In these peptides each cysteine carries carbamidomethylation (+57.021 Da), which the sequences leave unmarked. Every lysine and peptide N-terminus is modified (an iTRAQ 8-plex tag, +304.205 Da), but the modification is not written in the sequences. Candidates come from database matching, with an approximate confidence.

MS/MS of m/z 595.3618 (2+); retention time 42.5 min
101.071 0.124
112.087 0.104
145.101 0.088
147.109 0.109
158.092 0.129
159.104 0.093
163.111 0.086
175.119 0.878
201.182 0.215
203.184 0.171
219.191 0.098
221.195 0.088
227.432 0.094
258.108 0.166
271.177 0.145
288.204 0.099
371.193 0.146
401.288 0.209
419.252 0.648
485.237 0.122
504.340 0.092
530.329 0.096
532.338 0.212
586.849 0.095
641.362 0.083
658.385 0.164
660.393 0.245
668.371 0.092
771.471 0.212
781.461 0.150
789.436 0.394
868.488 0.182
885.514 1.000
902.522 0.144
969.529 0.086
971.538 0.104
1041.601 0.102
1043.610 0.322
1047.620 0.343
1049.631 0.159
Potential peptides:
  NIQELLR [very likely, 95%]
PTMs: only the fixed ones; Chemical formula: C45[13C]7H92N15[15N]O15; Calculated mass: 1188.7133 Da; Backbone bonds with an ion: 6 of 6; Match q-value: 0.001; Order not shown by the fragments: none
Fragment annotation:
101.071 0.124 (immonium Q)
112.087 0.104 (immonium R-17)
145.101 0.088 (none)
147.109 0.109 (none)
158.092 0.129 (y1-17)
159.104 0.093 (none)
163.111 0.086 (none)
175.119 0.878 (y1)
201.182 0.215 (none)
203.184 0.171 (none)
219.191 0.098 (none)
221.195 0.088 (none)
227.432 0.094 (none)
258.108 0.166 (int. QE)
271.177 0.145 (y2-17)
288.204 0.099 (y2)
371.193 0.146 (int. IQE)
401.288 0.209 (y3)
419.252 0.648 (b1)
485.237 0.122 (none)
504.340 0.092 (a2)
530.329 0.096 (y4)
532.338 0.212 (b2)
586.849 0.095 (parent-17^2+)
641.362 0.083 (y5-17)
658.385 0.164 (y5)
660.393 0.245 (b3)
668.371 0.092 (none)
771.471 0.212 (y6)
781.461 0.150 (none)
789.436 0.394 (b4)
868.488 0.182 (none)
885.514 1.000 (none)
902.522 0.144 (b5)
969.529 0.086 (none)
971.538 0.104 (none)
1041.601 0.102 (none)
1043.610 0.322 (none)
1047.620 0.343 (none)
1049.631 0.159 (none)

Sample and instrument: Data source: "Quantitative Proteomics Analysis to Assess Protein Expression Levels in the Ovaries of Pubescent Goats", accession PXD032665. Sample source (organism): Capra hircus. Sample details: strain: Anhui white goat; material: ovary; itraq mix: prepubertal and pubertal ovaries. The peptides come from proteins digested with trypsin. The peptides were measured on Q Exactive HF.